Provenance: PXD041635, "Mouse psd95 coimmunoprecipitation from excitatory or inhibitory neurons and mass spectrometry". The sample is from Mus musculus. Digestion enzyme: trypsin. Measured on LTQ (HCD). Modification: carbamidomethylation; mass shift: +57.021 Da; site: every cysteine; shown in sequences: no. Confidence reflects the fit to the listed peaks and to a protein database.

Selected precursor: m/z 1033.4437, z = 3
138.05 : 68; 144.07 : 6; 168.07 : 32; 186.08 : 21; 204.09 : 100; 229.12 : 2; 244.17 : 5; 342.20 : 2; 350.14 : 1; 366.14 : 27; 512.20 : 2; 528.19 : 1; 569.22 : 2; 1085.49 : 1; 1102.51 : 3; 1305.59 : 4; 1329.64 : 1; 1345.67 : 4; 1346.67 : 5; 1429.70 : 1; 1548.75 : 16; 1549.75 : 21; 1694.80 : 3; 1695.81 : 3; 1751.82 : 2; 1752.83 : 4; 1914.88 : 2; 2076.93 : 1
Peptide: VELVAMNETDPK, glycosylated (about 1753 Da of glycan, composition uncertain) (confidence 90%)
Precursor neutral mass: 3097.309 Da
Matched peaks: 244.17 is y2; 229.12 is b2; 342.20 is b3; 1102.51 is b10; 1085.49 is b10-NH3; 138.05 is oxonium HexNAc fragment; 144.07 is oxonium HexNAc fragment; 168.07 is oxonium HexNAc-2H2O; 186.08 is oxonium HexNAc-H2O; 204.09 is oxonium HexNAc; 366.14 is oxonium HexHexNAc; 512.20 is oxonium HexHexNAcFuc; 528.19 is oxonium Hex2HexNAc; 1345.67 is Y0; 1548.75 is Y1; 1694.80 is Y1+Fuc; 1751.82 is Y2; 1346.67 is Y0 iso1; 1549.75 is Y1 iso1; 1695.81 is Y1+Fuc iso1; 1752.83 is Y2 iso1